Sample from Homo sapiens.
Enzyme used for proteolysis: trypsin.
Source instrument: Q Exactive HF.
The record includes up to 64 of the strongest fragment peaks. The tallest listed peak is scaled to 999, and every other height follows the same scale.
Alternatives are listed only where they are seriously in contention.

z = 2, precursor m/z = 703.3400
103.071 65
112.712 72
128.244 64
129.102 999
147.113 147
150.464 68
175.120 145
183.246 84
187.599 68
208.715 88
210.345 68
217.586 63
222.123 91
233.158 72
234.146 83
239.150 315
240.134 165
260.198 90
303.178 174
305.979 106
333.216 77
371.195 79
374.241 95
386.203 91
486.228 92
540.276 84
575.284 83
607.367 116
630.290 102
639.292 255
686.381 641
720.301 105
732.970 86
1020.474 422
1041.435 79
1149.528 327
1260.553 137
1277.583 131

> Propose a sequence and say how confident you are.
KQESSC[Carbamidomethyl]PSQNLK, probability 0.99

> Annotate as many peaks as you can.
y1-H2O+ (129.102) | y1+ (147.113) | b2-H2O+ (239.150) | b2-NH3+ (240.134) | y2+ (260.198) | y3+ (374.241) | b3+ (386.203) | PSQNL internal (540.276) | b11++ (630.290) | y11++ (639.292) | y6+ (686.381) | b6+ (720.301) | y9+ (1020.474) | y10+ (1149.528) | y11-NH3+ (1260.553) | y11+ (1277.583)